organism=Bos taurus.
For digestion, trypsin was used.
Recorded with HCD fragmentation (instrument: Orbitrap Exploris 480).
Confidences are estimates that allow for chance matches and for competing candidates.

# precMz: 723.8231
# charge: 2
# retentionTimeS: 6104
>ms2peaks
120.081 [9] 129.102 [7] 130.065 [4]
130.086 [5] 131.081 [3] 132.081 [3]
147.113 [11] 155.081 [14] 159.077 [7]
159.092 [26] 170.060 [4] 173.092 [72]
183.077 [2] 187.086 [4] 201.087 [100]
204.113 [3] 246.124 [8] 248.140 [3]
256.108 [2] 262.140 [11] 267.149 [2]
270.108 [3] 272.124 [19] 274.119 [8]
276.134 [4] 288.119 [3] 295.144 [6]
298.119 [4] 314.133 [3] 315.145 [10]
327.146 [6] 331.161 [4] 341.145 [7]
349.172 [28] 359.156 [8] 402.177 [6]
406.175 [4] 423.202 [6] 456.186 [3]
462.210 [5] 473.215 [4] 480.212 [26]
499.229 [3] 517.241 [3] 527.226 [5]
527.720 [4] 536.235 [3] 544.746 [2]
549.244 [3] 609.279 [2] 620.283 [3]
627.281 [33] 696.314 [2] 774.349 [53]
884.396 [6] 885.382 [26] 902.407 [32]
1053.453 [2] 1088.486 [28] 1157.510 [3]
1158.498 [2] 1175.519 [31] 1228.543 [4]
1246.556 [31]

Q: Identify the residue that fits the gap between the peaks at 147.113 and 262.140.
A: Taking the difference yields 115.027, in agreement with aspartate (D), residue mass 115.027.

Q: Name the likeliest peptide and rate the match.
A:
* AEASWQFFMSDK [99%]

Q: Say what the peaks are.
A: 120.08 = F immonium; 129.10 = y1-H2O; 130.09 = y1-NH3; 131.08 = internal AS-CO; 147.11 = y1; 159.08 = internal AS; 159.09 = W immonium; 173.09 = a2; 183.08 = b2-H2O; 201.09 = b2; 246.12 = internal SW-CO; 248.14 = internal QF-CO; 256.11 = internal SW-H2O; 262.14 = y2; 267.15 = internal FF-CO; 270.11 = internal EAS-H2O; 272.12 = b3; 274.12 = internal SW; 276.13 = internal QF; 288.12 = internal EAS; 295.14 = internal FF; 315.15 = internal WQ; 331.16 = y3-H2O; 341.15 = b4-H2O; 349.17 = y3; 359.16 = b4; 402.18 = internal SWQ; 423.20 = internal QFF; 473.22 = internal ASWQ; 480.21 = y4; 527.23 = b5-H2O; 536.24 = y8-NH3++; 544.75 = y8++; 549.24 = internal SWQF; 609.28 = internal WQFF; 627.28 = y5; 774.35 = y6; 884.40 = y7-H2O; 885.38 = y7-NH3; 902.41 = y7; 1088.49 = y8; 1157.51 = y9-H2O; 1158.50 = y9-NH3; 1175.52 = y9; 1228.54 = y10-H2O; 1246.56 = y10

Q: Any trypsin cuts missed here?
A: There are none.

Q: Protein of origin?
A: S-arrestin (SAG, P08168), residues 190 to 201.